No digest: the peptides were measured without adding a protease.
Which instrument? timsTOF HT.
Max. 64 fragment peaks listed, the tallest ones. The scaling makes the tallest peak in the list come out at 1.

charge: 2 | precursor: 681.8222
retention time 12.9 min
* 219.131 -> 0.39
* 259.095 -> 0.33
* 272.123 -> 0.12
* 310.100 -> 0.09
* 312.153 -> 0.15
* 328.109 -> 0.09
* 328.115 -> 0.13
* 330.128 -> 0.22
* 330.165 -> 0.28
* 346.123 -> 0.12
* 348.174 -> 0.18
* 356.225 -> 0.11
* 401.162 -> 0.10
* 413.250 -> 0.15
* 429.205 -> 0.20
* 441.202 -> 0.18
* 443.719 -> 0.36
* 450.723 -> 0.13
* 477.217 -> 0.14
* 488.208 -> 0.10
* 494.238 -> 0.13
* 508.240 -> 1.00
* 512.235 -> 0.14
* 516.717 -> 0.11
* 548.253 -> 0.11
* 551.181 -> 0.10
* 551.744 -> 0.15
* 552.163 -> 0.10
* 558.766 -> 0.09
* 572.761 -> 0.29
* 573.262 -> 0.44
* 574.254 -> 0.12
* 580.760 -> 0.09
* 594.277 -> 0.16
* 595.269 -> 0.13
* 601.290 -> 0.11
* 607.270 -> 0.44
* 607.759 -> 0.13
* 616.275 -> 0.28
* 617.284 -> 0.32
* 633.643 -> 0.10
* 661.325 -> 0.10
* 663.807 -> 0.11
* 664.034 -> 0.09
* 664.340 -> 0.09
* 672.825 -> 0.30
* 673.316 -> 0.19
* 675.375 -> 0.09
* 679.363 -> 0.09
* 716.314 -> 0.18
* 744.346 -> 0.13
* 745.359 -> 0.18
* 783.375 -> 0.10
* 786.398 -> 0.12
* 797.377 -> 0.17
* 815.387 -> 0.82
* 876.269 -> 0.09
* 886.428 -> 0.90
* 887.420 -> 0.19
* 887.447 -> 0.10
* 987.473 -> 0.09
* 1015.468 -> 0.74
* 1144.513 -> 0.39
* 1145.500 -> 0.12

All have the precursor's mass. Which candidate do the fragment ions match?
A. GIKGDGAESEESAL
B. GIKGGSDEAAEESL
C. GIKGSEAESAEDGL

Best fit: B

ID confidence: very strong, 99%
Annotated peaks: 219.131 [y2]; 272.123 [int. EAA]; 328.115 [int. EES-H2O]; 330.128 [int. AEE]; 330.165 [y3-H2O]; 346.123 [int. EES]; 348.174 [y3]; 356.225 [b4]; 413.250 [b5]; 443.719 [b10 2+]; 477.217 [y4]; 508.240 [b11 2+]; 548.253 [y5]; 572.761 [b12 2+]; 601.290 [y6-H2O]; 607.270 [b13-H2O 2+]; 607.759 [b13-NH3 2+]; 616.275 [b13 2+]; 672.825 [p-H2O 2+]; 673.316 [p-NH3 2+]; 744.346 [b8]; 797.377 [b9-H2O]; 815.387 [b9]; 886.428 [b10]; 987.473 [a11]; 1015.468 [b11]; 1144.513 [b12]